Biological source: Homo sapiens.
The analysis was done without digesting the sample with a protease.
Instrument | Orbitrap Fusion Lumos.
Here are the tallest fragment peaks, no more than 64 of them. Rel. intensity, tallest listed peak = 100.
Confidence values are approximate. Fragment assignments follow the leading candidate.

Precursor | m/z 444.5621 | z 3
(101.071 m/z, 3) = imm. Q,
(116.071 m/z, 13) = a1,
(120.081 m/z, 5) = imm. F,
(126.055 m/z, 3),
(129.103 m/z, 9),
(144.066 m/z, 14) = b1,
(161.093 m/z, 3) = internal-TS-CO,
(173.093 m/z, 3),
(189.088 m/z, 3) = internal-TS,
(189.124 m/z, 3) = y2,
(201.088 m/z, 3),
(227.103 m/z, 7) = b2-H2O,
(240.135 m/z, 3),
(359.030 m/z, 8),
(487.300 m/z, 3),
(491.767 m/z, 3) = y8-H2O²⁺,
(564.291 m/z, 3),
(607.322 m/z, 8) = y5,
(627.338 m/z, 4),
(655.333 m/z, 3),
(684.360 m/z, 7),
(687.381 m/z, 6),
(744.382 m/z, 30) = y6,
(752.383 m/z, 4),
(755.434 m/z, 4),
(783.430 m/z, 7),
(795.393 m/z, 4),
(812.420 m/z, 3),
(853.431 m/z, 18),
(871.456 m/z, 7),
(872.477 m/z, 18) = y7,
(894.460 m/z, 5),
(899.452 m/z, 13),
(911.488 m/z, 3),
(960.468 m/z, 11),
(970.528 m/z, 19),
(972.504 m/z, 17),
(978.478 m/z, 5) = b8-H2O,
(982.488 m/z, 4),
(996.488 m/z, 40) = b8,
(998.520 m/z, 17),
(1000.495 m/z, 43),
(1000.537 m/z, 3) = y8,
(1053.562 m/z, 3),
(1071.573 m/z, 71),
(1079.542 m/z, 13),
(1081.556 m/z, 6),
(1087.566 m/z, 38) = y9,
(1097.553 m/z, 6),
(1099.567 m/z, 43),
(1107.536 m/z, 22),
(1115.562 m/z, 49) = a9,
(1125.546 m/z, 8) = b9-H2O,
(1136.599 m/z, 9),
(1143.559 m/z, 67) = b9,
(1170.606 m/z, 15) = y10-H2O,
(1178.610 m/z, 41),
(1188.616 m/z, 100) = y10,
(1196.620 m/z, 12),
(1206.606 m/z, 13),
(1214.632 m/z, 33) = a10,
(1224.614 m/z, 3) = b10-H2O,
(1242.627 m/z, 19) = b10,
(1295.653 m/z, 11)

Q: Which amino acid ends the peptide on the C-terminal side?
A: Alanine [A].

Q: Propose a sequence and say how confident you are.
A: [Acetyl]-TTSQKHRDFVA
Match probability: 99%

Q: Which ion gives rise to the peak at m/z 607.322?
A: The peak at m/z 607.322 belongs to y5, i.e. the last 5 residues (RDFVA), charge 1+.

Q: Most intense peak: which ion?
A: The peak at m/z 1188.616 is y10: the last 10 residues (TSQKHRDFVA), charge 1+.

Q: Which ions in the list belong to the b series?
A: b1, b8, b9 and b10.